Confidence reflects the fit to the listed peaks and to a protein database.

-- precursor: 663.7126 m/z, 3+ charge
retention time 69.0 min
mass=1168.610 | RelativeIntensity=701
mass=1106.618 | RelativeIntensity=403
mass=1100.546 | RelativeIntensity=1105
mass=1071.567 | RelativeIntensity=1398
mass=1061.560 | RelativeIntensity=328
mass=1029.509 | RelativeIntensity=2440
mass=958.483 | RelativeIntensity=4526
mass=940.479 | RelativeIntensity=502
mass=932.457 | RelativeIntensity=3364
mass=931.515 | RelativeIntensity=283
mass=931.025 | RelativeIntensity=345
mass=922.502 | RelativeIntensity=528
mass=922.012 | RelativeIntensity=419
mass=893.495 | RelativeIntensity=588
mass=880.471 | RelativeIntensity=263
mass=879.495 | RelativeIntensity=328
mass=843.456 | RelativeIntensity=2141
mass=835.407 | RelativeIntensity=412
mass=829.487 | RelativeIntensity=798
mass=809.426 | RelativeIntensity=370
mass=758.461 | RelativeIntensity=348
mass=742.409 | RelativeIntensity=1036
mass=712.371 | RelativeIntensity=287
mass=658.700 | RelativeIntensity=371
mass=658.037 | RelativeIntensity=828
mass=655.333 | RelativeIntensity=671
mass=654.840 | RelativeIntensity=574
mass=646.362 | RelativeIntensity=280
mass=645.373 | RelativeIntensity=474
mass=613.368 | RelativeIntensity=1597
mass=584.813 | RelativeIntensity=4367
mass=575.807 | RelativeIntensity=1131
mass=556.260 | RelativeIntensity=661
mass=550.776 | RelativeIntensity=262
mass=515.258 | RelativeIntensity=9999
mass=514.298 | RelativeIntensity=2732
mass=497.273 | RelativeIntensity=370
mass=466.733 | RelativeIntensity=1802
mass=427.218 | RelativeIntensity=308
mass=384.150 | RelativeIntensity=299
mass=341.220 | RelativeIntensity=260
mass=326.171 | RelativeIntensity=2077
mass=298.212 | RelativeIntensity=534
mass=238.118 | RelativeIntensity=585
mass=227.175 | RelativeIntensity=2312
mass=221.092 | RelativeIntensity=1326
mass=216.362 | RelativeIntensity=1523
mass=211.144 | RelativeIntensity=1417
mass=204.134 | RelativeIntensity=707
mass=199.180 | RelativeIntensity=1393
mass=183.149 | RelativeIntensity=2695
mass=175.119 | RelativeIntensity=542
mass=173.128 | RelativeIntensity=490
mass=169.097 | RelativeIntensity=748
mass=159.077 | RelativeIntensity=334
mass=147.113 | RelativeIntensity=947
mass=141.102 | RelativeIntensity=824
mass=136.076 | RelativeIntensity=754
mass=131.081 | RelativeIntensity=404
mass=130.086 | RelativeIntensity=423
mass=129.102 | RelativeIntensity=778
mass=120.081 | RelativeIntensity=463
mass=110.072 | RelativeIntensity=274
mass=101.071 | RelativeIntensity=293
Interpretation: RVLEFIAVSQLRGSTQGK
Confidence: 90%
Formula: C87H149N27O26
Matched intensity: 10%
Bonds covered: 6 of 17
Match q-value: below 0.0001
Protein: Lon protease homolog, mitochondrial (Lonp1, Q8CGK3)
Location: 489-506
Taxon: Mus musculus
Precursor neutral mass: 1988.116 Da
Peaks accounted for:
mass=1168.610 | RelativeIntensity=701 | ann=?
mass=1106.618 | RelativeIntensity=403 | ann=?
mass=1100.546 | RelativeIntensity=1105 | ann=?
mass=1071.567 | RelativeIntensity=1398 | ann=?
mass=1061.560 | RelativeIntensity=328 | ann=y10
mass=1029.509 | RelativeIntensity=2440 | ann=?
mass=958.483 | RelativeIntensity=4526 | ann=?
mass=940.479 | RelativeIntensity=502 | ann=?
mass=932.457 | RelativeIntensity=3364 | ann=?
mass=931.515 | RelativeIntensity=283 | ann=?
mass=931.025 | RelativeIntensity=345 | ann=?
mass=922.502 | RelativeIntensity=528 | ann=?
mass=922.012 | RelativeIntensity=419 | ann=b17^2+
mass=893.495 | RelativeIntensity=588 | ann=b16^2+
mass=880.471 | RelativeIntensity=263 | ann=?
mass=879.495 | RelativeIntensity=328 | ann=?
mass=843.456 | RelativeIntensity=2141 | ann=?
mass=835.407 | RelativeIntensity=412 | ann=?
mass=829.487 | RelativeIntensity=798 | ann=b7
mass=809.426 | RelativeIntensity=370 | ann=?
mass=758.461 | RelativeIntensity=348 | ann=b6
mass=742.409 | RelativeIntensity=1036 | ann=?
mass=712.371 | RelativeIntensity=287 | ann=?
mass=658.700 | RelativeIntensity=371 | ann=?
mass=658.037 | RelativeIntensity=828 | ann=p-NH3^3+
mass=655.333 | RelativeIntensity=671 | ann=?
mass=654.840 | RelativeIntensity=574 | ann=?
mass=646.362 | RelativeIntensity=280 | ann=?
mass=645.373 | RelativeIntensity=474 | ann=b5
mass=613.368 | RelativeIntensity=1597 | ann=?
mass=584.813 | RelativeIntensity=4367 | ann=?
mass=575.807 | RelativeIntensity=1131 | ann=?
mass=556.260 | RelativeIntensity=661 | ann=?
mass=550.776 | RelativeIntensity=262 | ann=?
mass=515.258 | RelativeIntensity=9999 | ann=?
mass=514.298 | RelativeIntensity=2732 | ann=?
mass=497.273 | RelativeIntensity=370 | ann=?
mass=466.733 | RelativeIntensity=1802 | ann=?
mass=427.218 | RelativeIntensity=308 | ann=?
mass=384.150 | RelativeIntensity=299 | ann=?
mass=341.220 | RelativeIntensity=260 | ann=?
mass=326.171 | RelativeIntensity=2077 | ann=?
mass=298.212 | RelativeIntensity=534 | ann=?
mass=238.118 | RelativeIntensity=585 | ann=?
mass=227.175 | RelativeIntensity=2312 | ann=?
mass=221.092 | RelativeIntensity=1326 | ann=?
mass=216.362 | RelativeIntensity=1523 | ann=?
mass=211.144 | RelativeIntensity=1417 | ann=?
mass=204.134 | RelativeIntensity=707 | ann=y2
mass=199.180 | RelativeIntensity=1393 | ann=?
mass=183.149 | RelativeIntensity=2695 | ann=?
mass=175.119 | RelativeIntensity=542 | ann=?
mass=173.128 | RelativeIntensity=490 | ann=?
mass=169.097 | RelativeIntensity=748 | ann=?
mass=159.077 | RelativeIntensity=334 | ann=?
mass=147.113 | RelativeIntensity=947 | ann=y1
mass=141.102 | RelativeIntensity=824 | ann=?
mass=136.076 | RelativeIntensity=754 | ann=?
mass=131.081 | RelativeIntensity=404 | ann=?
mass=130.086 | RelativeIntensity=423 | ann=y1-NH3
mass=129.102 | RelativeIntensity=778 | ann=y1-H2O
mass=120.081 | RelativeIntensity=463 | ann=b2-NH3^2+
mass=110.072 | RelativeIntensity=274 | ann=?
mass=101.071 | RelativeIntensity=293 | ann=imm Q
Another precursor seems to contribute: GTPLDTEVPLER/2 at m/z 663.85, with b2 159.077, y1 175.119, y4 514.298, y5 613.368, y6 742.409, y7 843.456, y8 958.483, y9 1071.567

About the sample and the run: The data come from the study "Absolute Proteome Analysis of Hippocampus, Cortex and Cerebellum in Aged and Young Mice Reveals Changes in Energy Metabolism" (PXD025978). Taxonomy: Mus musculus. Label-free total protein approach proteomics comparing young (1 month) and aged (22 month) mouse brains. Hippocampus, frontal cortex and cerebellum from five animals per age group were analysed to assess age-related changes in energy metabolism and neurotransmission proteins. Sample conditions: strain: C57BL/10J; extract: SDS lysate, MED FASP LysC and trypsin digest. Proteins were subjected to digestion with trypsin. Spectra from Q Exactive HF, fragmentation method HCD.